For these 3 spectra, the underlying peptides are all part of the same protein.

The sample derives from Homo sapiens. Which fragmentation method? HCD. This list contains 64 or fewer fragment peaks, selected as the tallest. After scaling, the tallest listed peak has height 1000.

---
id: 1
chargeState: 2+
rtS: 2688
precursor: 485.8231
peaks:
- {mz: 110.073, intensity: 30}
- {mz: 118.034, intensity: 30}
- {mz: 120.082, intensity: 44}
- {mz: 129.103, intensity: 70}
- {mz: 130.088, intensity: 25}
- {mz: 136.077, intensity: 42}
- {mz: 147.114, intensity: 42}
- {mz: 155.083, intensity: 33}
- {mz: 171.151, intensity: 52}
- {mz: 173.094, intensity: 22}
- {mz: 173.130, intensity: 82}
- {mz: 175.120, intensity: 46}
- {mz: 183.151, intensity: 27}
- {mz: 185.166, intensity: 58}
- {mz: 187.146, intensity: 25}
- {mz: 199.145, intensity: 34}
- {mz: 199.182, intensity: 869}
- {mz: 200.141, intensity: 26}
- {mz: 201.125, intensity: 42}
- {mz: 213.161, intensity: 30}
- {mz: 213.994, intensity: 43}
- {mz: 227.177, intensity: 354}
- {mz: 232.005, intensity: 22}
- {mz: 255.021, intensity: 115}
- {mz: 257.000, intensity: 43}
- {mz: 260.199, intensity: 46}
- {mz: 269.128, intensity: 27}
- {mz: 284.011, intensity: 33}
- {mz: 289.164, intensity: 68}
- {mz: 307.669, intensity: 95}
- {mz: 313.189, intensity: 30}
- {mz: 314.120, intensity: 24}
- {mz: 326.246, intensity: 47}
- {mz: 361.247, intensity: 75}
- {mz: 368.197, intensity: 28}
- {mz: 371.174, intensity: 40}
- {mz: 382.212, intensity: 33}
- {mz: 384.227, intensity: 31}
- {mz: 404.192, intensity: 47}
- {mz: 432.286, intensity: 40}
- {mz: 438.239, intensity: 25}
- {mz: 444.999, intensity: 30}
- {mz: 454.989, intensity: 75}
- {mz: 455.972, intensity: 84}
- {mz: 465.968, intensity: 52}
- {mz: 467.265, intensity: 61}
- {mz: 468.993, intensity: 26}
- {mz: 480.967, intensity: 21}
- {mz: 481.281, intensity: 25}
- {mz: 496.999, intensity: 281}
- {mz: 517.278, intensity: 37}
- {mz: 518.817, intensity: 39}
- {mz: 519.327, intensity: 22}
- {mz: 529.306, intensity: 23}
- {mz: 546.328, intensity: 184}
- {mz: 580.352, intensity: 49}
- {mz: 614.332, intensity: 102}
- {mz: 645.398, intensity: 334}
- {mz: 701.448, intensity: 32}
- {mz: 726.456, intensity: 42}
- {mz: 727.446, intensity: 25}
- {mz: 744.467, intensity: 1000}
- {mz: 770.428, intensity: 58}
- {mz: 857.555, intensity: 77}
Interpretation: LIVVNATLK, 0.99
Labelled peaks: y1-H2O = 129.103, y1-NH3 = 130.088, y1 = 147.114, int. AT-H2O = 155.083, int. VV-CO = 171.151, int. AT = 173.094, int. IV-CO = 185.166, int. VV = 199.145, a2 = 199.182, int. IV = 213.161, b2 = 227.177, y2 = 260.199, int. VVN = 313.189, b3 = 326.246, y3 = 361.247, int. VVNA = 384.227, y4 = 432.286, y5-NH3 = 529.306, y5 = 546.328, y6 = 645.398, y7-H2O = 726.456, y7-NH3 = 727.446, y7 = 744.467, y8 = 857.555

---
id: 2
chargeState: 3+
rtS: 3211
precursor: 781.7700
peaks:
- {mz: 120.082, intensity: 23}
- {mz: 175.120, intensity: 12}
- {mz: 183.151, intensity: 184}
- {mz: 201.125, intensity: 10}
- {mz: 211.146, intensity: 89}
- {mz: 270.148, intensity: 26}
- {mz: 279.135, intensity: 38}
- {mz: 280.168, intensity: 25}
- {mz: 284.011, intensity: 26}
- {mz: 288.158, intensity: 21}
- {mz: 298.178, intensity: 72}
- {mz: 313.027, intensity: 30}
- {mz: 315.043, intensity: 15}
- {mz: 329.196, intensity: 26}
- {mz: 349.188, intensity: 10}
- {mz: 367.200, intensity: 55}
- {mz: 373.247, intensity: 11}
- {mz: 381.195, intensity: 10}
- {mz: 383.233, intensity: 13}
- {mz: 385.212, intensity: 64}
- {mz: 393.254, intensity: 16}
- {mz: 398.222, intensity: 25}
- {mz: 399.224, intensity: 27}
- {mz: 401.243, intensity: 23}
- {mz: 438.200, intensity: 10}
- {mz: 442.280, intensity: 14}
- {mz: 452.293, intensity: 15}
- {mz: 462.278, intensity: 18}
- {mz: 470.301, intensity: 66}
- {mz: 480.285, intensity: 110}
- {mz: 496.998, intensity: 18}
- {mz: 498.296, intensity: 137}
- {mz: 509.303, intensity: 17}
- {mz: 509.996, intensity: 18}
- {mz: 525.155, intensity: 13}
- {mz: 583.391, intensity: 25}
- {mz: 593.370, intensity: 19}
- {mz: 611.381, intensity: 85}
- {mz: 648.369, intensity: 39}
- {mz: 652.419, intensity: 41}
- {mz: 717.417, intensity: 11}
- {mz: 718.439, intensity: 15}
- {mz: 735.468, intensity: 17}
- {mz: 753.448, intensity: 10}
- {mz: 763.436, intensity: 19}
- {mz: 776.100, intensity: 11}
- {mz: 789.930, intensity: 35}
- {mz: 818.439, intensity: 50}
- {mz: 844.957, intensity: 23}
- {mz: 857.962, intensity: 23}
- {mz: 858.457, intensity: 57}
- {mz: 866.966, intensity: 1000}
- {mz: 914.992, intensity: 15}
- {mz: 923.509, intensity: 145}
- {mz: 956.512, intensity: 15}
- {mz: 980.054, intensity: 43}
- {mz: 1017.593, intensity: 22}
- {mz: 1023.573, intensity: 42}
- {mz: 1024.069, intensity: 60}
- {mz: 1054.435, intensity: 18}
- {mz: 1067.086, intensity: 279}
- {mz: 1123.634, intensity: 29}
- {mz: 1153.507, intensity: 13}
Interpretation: PISSLIPGPGETPSQFPPLRPR, 0.99
Labelled peaks: imm. F = 120.082, y1 = 175.120, a2 = 183.151, int. IS = 201.125, b2 = 211.146, int. ISS-H2O = 270.148, b3-H2O = 280.168, int. ISS = 288.158, b3 = 298.178, b4-H2O = 367.200, b4 = 385.212, int. ISSL = 401.243, int. PGPGE = 438.200, a5 = 470.301, b5-H2O = 480.285, b5 = 498.296, b6-H2O = 593.370, b6 = 611.381, y11²⁺ = 648.369, y6-NH3 = 718.439, y6 = 735.468, p-NH3³⁺ = 776.100, y14²⁺ = 789.930, y15²⁺ = 818.439, y16-H2O²⁺ = 857.962, y16-NH3²⁺ = 858.457, y16²⁺ = 866.966, y17-NH3²⁺ = 914.992, y17²⁺ = 923.509, y18²⁺ = 980.054, y19²⁺ = 1023.573, y19²⁺ 13C = 1024.069, y20²⁺ = 1067.086, y21²⁺ = 1123.634

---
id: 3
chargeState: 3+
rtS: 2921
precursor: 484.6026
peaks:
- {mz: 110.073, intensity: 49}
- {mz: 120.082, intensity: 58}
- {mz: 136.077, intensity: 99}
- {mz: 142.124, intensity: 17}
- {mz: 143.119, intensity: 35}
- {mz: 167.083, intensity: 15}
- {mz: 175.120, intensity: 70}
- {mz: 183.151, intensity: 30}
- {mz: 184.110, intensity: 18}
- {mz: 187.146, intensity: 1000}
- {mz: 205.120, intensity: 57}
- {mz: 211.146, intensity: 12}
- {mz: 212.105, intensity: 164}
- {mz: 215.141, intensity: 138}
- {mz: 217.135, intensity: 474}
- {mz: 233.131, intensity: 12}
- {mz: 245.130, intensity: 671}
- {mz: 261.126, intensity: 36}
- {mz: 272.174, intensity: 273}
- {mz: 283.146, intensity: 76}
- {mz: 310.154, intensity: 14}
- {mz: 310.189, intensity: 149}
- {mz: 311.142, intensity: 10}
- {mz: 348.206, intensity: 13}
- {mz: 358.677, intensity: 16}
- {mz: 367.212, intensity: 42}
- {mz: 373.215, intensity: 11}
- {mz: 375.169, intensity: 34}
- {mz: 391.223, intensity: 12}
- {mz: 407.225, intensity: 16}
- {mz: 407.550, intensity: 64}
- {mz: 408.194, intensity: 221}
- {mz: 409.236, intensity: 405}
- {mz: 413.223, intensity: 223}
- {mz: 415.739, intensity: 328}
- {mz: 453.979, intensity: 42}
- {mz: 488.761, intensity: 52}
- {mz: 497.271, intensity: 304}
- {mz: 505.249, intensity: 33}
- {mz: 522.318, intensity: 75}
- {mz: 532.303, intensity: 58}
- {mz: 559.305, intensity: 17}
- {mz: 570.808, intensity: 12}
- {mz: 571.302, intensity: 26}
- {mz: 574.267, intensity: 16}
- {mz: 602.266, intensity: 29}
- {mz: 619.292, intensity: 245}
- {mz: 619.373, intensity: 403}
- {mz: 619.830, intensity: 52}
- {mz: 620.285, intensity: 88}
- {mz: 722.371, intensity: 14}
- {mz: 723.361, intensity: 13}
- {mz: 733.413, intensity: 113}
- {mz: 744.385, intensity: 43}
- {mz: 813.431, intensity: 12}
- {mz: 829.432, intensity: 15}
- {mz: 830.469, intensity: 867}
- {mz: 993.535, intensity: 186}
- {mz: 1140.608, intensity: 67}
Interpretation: TIPFYPNPLHPR, 0.99
Labelled peaks: imm. H = 110.073, imm. F = 120.082, imm. Y = 136.077, y1 = 175.120, int. IP-CO = 183.151, int. PN-CO = 184.110, a2 = 187.146, y3²⁺ = 205.120, int. IP = 211.146, int. PN = 212.105, b2 = 215.141, int. PF-CO = 217.135, int. YP-CO = 233.131, int. PF = 245.130, int. YP = 261.126, y2 = 272.174, int. FY-CO = 283.146, y5²⁺ = 310.189, int. FY = 311.142, int. PLH = 348.206, y6²⁺ = 367.212, int. YPN = 375.169, y3-H2O = 391.223, y7-NH3²⁺ = 407.225, int. PFY = 408.194, y3 = 409.236, y10³⁺ = 413.223, y7²⁺ = 415.739, y8-NH3²⁺ = 488.761, y8²⁺ = 497.271, int. PFYP = 505.249, y4 = 522.318, int. PNPLH = 559.305, y9²⁺ = 570.808, int. PFYPN = 619.292, y5 = 619.373, y6 = 733.413, y7 = 830.469, y8 = 993.535, y9 = 1140.608

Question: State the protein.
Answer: F-box only protein 7 (FBXO7, Q9Y3I1).

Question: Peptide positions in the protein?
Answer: LIVVNATLK (258-266), TIPFYPNPLHPR (421-432), PISSLIPGPGETPSQFPPLRPR (460-481).

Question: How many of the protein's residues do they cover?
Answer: Of the 522 residues in the protein, the peptides cover 43, or 8%.